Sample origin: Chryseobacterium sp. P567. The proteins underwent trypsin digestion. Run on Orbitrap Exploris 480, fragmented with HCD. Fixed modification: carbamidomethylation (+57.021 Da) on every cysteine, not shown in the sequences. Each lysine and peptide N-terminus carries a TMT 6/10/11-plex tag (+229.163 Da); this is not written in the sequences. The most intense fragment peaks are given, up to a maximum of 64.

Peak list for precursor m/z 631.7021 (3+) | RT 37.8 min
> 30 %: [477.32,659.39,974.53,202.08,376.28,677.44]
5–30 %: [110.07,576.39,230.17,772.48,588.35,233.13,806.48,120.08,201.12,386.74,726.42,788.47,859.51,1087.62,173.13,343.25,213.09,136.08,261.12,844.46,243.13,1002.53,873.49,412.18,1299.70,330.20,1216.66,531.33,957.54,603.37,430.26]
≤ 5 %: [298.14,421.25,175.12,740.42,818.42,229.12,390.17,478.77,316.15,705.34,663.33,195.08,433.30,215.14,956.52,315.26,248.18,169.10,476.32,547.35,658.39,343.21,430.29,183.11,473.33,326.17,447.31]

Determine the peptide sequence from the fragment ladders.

Precursor: m/z 631.7021; charge: 3+; neutral mass: 1892.084 Da.

y series | from C-terminus | start H2O + H+ (19.018):
y1 376.28: +357.26 = K(+229.16)
y2 477.32: +101.04 = T
y3 576.39: +99.07 = V
y4 677.44: +101.05 = T
y5 806.48: +129.04 = E
Remainder from the last y ion to MH+: 1086.61 = a stretch of undetermined residues

b ions, from the N-terminus, starting at a proton (1.007):
b1 343.25: +342.24 = L/I with the terminal +229.16
b2 430.29: +87.04 = S
b3 531.33: +101.04 = T
b4 588.35: +57.02 = G
b5 659.39: +71.04 = A
b6 772.48: +113.09 = L/I
b7 859.51: +87.03 = S
b8 974.53: +115.02 = D
b9 1087.62: +113.09 = L/I
b10 1216.66: +129.04 = E

It matches ISTGALSDLETVTK, which is 1892.087 Da by calculation. The mass differences alone cannot distinguish L from I.

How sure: firm
Peak annotations:
- internal LS-CO, 173.13
- internal LS-H2O, 183.11
- internal LS, 201.12
- internal LE-CO, 215.14
- internal DL, 229.12
- tag ion, 230.17
- internal LE, 243.13
- internal LSD-H2O, 298.14
- a1, 315.26
- internal LSD, 316.15
- b1, 343.25
- y1, 376.28
- b2, 430.29
- y2, 477.32
- b3, 531.33
- y3, 576.39
- b4, 588.35
- b5, 659.39
- y4, 677.44
- b6, 772.48
- y5-H2O, 788.47
- y5, 806.48
- b7, 859.51
- b8-H2O, 956.52
- b8, 974.53
- b9, 1087.62
- b10, 1216.66
- b11-H2O, 1299.70